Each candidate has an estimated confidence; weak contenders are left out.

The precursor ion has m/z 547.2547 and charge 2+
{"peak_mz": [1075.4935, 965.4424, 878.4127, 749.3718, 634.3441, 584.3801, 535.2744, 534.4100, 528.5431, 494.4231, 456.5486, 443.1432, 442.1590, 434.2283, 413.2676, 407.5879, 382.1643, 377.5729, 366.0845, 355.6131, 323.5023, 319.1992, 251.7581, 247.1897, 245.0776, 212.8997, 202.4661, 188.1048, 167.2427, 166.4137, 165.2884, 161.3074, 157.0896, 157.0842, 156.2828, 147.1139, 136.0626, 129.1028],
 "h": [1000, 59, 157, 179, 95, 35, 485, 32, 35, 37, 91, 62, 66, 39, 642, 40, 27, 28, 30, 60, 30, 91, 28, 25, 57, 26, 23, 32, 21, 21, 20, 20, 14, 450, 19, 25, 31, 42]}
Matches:
1. QSEDVTDATK: 0.99
Chemical formula: C43H72N12O21
Explained intensity: 32%
Backbone bonds with an ion: 8 of 9
Measured neutral mass: 1092.495 Da
Stretches of unproven order: A8-T9
Peak assignments: 129.1028 -> y1-H2O; 147.1139 -> y1; 188.1048 -> a2; 319.1992 -> y3; 434.2283 -> y4; 442.1590 -> b4-H2O; 443.1432 -> b4-NH3; 535.2744 -> y5; 634.3441 -> y6; 749.3718 -> y7; 878.4127 -> y8; 965.4424 -> y9

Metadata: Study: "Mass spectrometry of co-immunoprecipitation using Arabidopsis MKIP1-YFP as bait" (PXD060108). The analysed material came from Arabidopsis thaliana. Sample conditions: strain: Col-0; extract: anti-YFP co-immunoprecipitate. Cleavage enzyme: trypsin. These spectra were measured on Q Exactive. The peak lists were processed by MaxQuant, which moves fragments of known charge to their 1+ m/z.